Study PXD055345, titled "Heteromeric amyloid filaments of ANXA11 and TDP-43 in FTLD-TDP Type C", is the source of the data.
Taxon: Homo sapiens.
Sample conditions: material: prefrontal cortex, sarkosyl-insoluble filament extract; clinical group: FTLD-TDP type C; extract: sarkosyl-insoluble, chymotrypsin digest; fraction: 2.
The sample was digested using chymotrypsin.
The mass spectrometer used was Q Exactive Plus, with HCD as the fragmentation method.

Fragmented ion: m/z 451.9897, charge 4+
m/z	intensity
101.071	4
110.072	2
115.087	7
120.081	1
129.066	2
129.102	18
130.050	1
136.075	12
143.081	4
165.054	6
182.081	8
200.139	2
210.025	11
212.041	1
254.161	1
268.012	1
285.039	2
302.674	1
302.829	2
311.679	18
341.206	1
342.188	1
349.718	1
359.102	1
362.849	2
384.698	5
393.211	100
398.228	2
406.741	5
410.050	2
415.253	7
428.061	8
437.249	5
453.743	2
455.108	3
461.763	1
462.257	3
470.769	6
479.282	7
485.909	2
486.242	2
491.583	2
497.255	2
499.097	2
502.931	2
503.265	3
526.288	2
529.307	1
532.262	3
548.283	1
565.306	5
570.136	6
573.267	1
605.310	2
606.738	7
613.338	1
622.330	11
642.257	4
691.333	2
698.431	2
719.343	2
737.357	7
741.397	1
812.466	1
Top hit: AKTRLQNQQN(deam)GQRVY
Match probability: 98%
Mods: deamidation on N10; Explained intensity: 24%; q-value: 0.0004; Protein: Mitochondrial glutamate carrier 1 (SLC25A22, Q9H936); Position in protein: 32-46; Protein's organism: Homo sapiens; Observed mass: 1803.930 Da
Peak annotations:
101.071 imm(Q)
136.075 imm(Y)
182.081 y1+
200.139 b2+
341.206 b6-NH3++
342.188 int. GQR
349.718 b6++
398.228 b7-NH3++
406.741 b7++
437.249 y3+
461.763 b8-H2O++
462.257 b8-NH3++
470.769 b8++
526.288 b9-NH3++
548.283 y4-NH3+
565.306 y4+
622.330 y5+
698.431 b6+
737.357 y6+
812.466 b7+